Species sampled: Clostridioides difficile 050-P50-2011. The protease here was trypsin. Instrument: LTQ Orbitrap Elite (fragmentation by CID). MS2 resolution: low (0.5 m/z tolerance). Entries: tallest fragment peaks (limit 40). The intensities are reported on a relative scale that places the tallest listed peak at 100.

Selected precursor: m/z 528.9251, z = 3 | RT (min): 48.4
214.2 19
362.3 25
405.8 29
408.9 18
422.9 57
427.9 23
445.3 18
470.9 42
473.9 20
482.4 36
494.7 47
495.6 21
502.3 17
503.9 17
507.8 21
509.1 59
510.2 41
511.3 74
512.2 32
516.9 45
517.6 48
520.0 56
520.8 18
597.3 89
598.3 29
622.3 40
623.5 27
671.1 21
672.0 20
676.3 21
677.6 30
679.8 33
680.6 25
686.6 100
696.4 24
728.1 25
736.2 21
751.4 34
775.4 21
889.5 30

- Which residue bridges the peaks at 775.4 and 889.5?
  Here the gap is 114.1, a match for asparagine (N) with its residue mass of 114.0.

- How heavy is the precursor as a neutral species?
  Neutral mass = 3 × (m/z − 1.00728) = 1583.753 Da.

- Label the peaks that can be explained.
  597.3 = y5, 696.4 = y6 +V, 405.8 = y7++ +N, 686.6 = y12++, 736.2 = y13++ +V, 214.2 = b2 +NV, 676.3 = b6, 775.4 = b7 +V, 889.5 = b8 +N, 445.3 = b8++, 494.7 = b9++ +V, 598.3 = y5 isotope

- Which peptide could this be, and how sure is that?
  {"NVYIEGVNVSDM[Oxidation]TK": "high"}

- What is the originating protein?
  Vancomycin resistance protein, vanW family (SAMEA1402366_00956, A0AB74R0P6), residues 50 to 63; number of other genes with the same peptide: 6.

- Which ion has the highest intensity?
  That peak, m/z 686.6, is y12++: the last 12 residues (YIEGVNVSDMTK), charge 2+.

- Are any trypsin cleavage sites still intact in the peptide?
  No site was missed.